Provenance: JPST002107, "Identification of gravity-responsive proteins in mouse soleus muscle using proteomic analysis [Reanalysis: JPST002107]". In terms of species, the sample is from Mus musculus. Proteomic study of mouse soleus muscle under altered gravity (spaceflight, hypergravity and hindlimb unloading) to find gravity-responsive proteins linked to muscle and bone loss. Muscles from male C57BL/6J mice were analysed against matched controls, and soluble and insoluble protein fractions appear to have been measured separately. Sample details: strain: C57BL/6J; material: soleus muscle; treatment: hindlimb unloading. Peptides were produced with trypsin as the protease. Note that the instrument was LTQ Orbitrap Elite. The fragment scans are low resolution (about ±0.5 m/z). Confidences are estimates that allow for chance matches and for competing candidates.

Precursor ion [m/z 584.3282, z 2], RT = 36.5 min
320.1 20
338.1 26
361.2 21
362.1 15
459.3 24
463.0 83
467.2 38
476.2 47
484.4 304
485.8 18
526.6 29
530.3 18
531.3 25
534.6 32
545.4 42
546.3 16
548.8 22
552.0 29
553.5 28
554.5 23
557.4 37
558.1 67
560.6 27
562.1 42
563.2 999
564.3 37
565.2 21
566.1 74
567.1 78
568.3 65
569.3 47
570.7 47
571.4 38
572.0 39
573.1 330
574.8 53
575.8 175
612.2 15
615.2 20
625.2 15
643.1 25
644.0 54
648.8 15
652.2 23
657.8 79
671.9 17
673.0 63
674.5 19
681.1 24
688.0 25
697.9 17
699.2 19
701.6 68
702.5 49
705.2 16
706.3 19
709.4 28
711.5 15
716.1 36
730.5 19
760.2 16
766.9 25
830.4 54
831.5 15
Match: SIHELEK(+43.01)IR [highly likely, 90%]
PTMs: carbamylation on K7 | Elemental formula: C50H86N16O16 | Theoretical neutral mass: 1166.6408 Da | Mass error: +0.9 ppm | Share of listed intensity explained: 15% | Backbone bonds with an ion: 4 of 8 | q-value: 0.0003 | Source protein: Myosin-7 (Myh7, Q91Z83) | Protein's organism: Mus musculus | Observed mass: 1166.642 Da | Order not shown by the fragments: S1-I2, L5-E6, K7-R9
Fragment annotation: b_3 at 338.1 | y_3 at 459.3 | b_4 at 467.2 | y_7^2 at 484.4 | y_5 at 701.6 | b_6 at 709.4 | y_6 at 830.4 | y_6+i at 831.5